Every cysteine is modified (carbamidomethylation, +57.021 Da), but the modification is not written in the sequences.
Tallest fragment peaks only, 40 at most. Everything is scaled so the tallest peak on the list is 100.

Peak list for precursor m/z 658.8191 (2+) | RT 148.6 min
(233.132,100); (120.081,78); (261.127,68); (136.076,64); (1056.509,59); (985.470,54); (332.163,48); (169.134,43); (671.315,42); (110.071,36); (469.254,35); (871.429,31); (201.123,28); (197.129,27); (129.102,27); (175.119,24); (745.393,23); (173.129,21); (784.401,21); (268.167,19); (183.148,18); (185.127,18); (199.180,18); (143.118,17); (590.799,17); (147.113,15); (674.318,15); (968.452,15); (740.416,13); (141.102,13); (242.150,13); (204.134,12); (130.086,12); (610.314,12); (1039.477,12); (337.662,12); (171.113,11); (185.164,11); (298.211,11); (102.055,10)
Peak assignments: 233.132 (a2); 120.081 (immonium F); 261.127 (b2); 1056.509 (y9); 985.470 (y8); 332.163 (b3); 671.315 (y5); 469.254 (y3); 871.429 (y7); 201.123 (internal-SI); 197.129 (b2-CH4SO); 175.119 (y1); 173.129 (internal-SI-CO); 784.401 (y6); 268.167 (b3-CH4SO); 185.127 (internal-LA); 968.452 (y8-NH3); 1039.477 (y9-NH3)
Top hit: M[Oxidation]LANSISDFFR
Reliability: 0.99
Elemental formula: C58H89N15O18S
Theoretical neutral mass: 1315.6231 Da
Precursor error: +0.4 ppm
Matched intensity: 62%
Bond coverage: 7 of 10
Measured neutral mass: 1315.624 Da

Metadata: The sample analysed here came from Homo sapiens. FFPE tissue protein extraction, FASP digestion, Super-SILAC heavy standard spike-in, SAX fractionation into 6 fractions, LC-MS/MS on a Q Exactive. Sample conditions: material: prostate tissue, FFPE radical prostatectomy; method: Super-SILAC spike-in standard, Q Exactive; extract: whole cell protein extract, FASP digest, SAX fractionation. The fragments were produced by HCD.